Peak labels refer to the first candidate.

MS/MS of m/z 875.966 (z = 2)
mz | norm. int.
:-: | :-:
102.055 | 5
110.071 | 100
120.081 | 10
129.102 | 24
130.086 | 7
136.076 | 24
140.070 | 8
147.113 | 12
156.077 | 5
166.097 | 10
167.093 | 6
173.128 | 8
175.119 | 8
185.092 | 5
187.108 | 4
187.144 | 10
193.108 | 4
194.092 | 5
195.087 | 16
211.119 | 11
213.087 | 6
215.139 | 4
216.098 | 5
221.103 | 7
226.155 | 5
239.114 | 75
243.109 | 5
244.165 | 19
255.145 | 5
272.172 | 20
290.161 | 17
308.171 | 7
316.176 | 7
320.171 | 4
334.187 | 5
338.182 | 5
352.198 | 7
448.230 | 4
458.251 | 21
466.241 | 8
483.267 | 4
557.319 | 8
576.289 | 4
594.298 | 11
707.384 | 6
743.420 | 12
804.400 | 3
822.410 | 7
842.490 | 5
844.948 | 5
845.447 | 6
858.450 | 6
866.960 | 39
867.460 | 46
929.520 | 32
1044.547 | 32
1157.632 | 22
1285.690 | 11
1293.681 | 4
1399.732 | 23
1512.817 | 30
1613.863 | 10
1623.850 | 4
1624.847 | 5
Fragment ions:
  110.07 immonium H
  239.11 b2
  867.46 prec-NH3^2
  866.96 prec-H2O^2
  1044.55 y8
  929.52 y7
  1512.82 y12
  1399.73 y11
  1157.63 y9
  458.25 y3
  272.17 y2
  743.42 y5
  594.30 b5
  1285.69 y10
  211.12 a2
  187.14 int(TL-CO)
  1613.86 y13
  466.24 b4
  175.12 y1
  557.32 y4
  221.10 b2-H2O
  352.20 b3
  822.41 b7
  707.38 b6
  255.15 y2-NH3
  243.11 int(NQ)
  334.19 b3-H2O
  842.49 y6
  215.14 int(TL)
  576.29 b5-H2O
  448.23 b4-H2O
  187.11 int(SV)
  1293.68 b11
  804.40 b7-H2O
Proposed peptide: HTLNQIDSVK[Carboxymethyl]VWPR (75%)
Precursor neutral mass: 1749.917 Da

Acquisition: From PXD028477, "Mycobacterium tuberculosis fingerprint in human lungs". Organisms in this study: Homo sapiens and Mycobacterium tuberculosis H37Rv. Sample conditions: material: exhaled breath condensate; extract: total protein, trypsin digest. The protein sample was treated with trypsin for digestion. Instrument of acquisition: Q Exactive HF-X.